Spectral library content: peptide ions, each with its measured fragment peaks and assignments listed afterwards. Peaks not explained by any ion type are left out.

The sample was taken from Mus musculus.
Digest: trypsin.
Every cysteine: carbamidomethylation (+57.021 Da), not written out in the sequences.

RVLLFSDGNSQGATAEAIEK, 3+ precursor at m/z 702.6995
101.071(18) "Q immonium" / 120.081(46) "b2-17(2+)" / 129.066(22) "int. GA" / 129.102(38) "y1-18" / 147.113(26) "y1" / 173.092(15) "int. AT" / 258.144(20) "y2-18" / 276.155(21) "y2"
369.262(20) "b3" / 389.245(18) "y3" / 460.278(20) "y4" / 482.345(53) "b4" / 545.287(25) "b10(2+)" / 589.325(40) "y5" / 629.414(57) "b5" / 660.361(41) "y6"
716.451(20) "b6" / 761.409(75) "y7" / 831.476(32) "b7" / 832.457(29) "y8" / 888.494(30) "b8" / 889.465(100) "y9" / 1000.497(14) "y10-17" / 1002.536(36) "b9"
Estimated confidence: 0.99

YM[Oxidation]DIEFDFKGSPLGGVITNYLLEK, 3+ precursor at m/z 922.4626
120.081(40) "F immonium" / 129.102(49) "y1-18" / 136.076(100) "Y immonium" / 147.112(17) "y1" / 229.118(12) "int. DI" / 247.107(24) "b2-64" / 258.144(15) "y2-18" / 263.069(14) "int. M[Oxidation]D"
276.159(14) "y2" / 311.105(60) "b2" / 362.134(15) "b3-64" / 376.154(16) "int. M[Oxidation]DI" / 379.159(12) "int. TNY" / 389.239(26) "y3" / 426.132(85) "b3" / 502.321(17) "y4"
511.220(37) "a4" / 539.214(13) "b4" / 708.908(13) "y13(2+)" / 779.430(21) "y6" / 880.478(49) "y7" / 918.518(22) "y17(2+)" / 993.562(40) "y8" / 1049.551(20) "y19(2+)"
1105.574(12) "y20-17(2+)" / 1114.091(25) "y20(2+)" / 1149.644(19) "y10" / 1206.677(42) "y11" / 1228.145(21) "y22(2+)" / 1228.637(37) "y22(2+) M+1" / 1416.804(45) "y13" / 1560.861(30) "y15"
Estimated confidence: 0.99